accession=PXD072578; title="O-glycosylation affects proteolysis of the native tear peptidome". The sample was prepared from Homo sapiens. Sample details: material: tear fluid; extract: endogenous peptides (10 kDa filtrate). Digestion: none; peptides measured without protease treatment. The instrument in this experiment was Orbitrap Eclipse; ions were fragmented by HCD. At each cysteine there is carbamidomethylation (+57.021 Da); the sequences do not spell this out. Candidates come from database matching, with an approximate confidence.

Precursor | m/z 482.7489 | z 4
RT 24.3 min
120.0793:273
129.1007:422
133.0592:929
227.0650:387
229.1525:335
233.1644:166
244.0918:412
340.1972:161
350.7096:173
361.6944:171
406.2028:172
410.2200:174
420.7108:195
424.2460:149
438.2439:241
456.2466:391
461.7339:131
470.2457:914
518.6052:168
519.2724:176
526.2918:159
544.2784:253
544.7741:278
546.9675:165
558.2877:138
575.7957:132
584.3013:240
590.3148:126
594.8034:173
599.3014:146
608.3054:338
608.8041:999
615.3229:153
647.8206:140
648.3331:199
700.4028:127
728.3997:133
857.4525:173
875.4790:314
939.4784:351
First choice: KAGKGM[Oxidation]HGGVPGGKQFIEN
Posterior probability: 90%
Modifications: oxidation on M6
Formula: C83H134N26O25S
Theoretical neutral mass: 1926.9734 Da
Precursor mass error: -3.6 ppm
Explained intensity: 38%
Source protein: Extracellular glycoprotein lacritin (LACRT, Q9GZZ8)
Location: 101-119
Neutral mass: 1926.966 Da
What each peak is: [(120.0793, "b3-H2O++"), (133.0592, "y1"), (244.0918, "y2-H2O"), (340.1972, "int. PGGK"), (420.7108, "b9++"), (461.7339, "b10-NH3++"), (470.2457, "b10++"), (518.6052, "b16+++"), (575.7957, "b13++"), (615.3229, "int. PGGKQF"), (875.4790, "b10-CH4SO"), (939.4784, "b10")]